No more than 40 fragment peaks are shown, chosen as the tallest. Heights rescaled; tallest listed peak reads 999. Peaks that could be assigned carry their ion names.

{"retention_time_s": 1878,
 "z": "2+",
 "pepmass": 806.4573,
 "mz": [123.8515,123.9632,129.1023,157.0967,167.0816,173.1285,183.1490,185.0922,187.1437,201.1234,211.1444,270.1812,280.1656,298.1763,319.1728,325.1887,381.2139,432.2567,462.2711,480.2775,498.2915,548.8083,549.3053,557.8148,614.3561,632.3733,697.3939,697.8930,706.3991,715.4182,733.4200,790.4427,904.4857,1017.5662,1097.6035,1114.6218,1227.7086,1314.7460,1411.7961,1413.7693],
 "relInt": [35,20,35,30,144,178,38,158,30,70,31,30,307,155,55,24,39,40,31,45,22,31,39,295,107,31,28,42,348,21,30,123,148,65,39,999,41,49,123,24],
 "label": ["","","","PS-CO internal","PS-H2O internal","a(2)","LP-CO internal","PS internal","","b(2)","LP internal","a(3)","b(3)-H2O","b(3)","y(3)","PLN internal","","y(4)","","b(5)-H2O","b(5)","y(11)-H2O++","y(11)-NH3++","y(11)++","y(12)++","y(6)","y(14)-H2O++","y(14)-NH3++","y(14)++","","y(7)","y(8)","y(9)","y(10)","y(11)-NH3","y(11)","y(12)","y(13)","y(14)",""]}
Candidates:
* TVPSLPLNGTTVIGSR (confident, 99%)
Mods: none; Elemental formula: C70H122N20O23; Cleavages seen: 11 of 15; Measured neutral mass: 1610.900 Da; Residues the ladder does not order: T1-V2, T11-V12, G14-R16

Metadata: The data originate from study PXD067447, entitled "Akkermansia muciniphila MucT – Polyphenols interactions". Sample organism: Akkermansia muciniphila ATCC BAA-835. Sample details: strain: MucT (ATCC BAA-835); material: cells; medium: basal medium; treatment: vehicle control; time: 21 h. For digestion, trypsin was used. Fragment spectra were generated by HCD and measured on Orbitrap Exploris 480.